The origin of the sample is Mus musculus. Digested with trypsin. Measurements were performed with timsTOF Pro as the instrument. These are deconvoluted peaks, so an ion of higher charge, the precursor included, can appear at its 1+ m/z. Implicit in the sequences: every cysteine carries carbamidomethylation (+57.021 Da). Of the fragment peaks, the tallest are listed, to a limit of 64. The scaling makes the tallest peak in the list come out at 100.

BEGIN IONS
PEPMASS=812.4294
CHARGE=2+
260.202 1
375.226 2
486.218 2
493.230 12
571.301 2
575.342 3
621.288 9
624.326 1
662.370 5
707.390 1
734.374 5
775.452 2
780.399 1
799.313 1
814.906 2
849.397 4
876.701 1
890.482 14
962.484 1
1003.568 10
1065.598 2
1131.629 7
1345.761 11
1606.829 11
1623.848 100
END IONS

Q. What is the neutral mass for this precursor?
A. It is 1622.844 Da, since (m/z − 1.00728) × 2 gives that value.

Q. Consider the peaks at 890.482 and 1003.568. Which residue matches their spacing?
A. Difference 113.086, in line with leucine or isoleucine (L/I) (residue mass 113.084).

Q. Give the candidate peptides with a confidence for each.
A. YDK[hydroxyisobutyryl]QIDLSTVDLK, 90%

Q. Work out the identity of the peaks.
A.
* 260.202 = y2
* 375.226 = y3
* 493.230 = b3
* 575.342 = y5
* 621.288 = b4
* 662.370 = y6
* 734.374 = b5
* 775.452 = y7
* 849.397 = b6
* 890.482 = y8
* 962.484 = b7
* 1003.568 = y9
* 1131.629 = y10
* 1345.761 = y11
* 1623.848 = precursor

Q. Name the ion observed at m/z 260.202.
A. The ion y2 accounts for m/z 260.202: the last 2 residues (LK), charge 1+.

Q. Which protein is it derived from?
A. Mesencephalic astrocyte-derived neurotrophic factor (Manf, Q9CXI5), residues 118 to 130.